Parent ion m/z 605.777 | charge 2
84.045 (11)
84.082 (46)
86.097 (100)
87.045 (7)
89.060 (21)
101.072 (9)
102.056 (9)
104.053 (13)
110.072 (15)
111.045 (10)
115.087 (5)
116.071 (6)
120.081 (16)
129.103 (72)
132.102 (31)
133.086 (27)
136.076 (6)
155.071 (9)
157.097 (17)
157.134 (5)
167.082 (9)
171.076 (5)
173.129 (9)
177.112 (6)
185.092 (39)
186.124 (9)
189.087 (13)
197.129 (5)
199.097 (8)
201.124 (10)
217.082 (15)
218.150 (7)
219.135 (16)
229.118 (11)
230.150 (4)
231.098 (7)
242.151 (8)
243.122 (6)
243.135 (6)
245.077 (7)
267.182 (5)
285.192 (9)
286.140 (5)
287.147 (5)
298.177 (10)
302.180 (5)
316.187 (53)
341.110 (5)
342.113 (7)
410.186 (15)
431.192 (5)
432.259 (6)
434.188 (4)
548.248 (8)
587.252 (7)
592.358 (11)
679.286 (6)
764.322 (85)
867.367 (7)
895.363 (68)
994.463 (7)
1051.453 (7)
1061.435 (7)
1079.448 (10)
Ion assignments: {"132.102": "y_1 +I", "219.135": "y_2 +S", "316.187": "y_3 +P", "994.463": "y_8", "217.082": "b_2 +SE", "764.322": "b_6", "895.363": "b_7 +M", "1079.448": "b_9 +PS", "201.124": "y_2-H2O", "298.177": "y_3-H2O", "1061.435": "b_9-H2O", "189.087": "a_2", "867.367": "a_7", "1051.453": "a_9", "157.097": "int(PS-CO)", "167.082": "int(PS-H2O)", "185.092": "int(PS)", "245.077": "int(ED)", "548.248": "int(FRED)", "84.045": "Imm-E-H2O", "86.097": "Imm-L/I", "102.056": "Imm-E", "104.053": "Imm-M", "120.081": "Imm-F"}
Plausible peptides:
1. SEFREDMPSI [0.99]
Modified residues: none
Elemental formula: C51H79N13O19S
Explained intensity: 57%
Bond coverage: 5 of 9
From protein: THO complex subunit 2 (THOC2, Q8NI27)
Residues: 74-83
Protein's organism: Homo sapiens
Observed mass: 1209.539 Da

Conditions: The material is from Homo sapiens. The sample: strain: HAP1; material: cultured cells; extract: HLA class I immunopeptides (W6/32 immunoprecipitation). The analysis was done without digesting the sample with a protease. MS/MS on Q Exactive HF, fragmentation by HCD.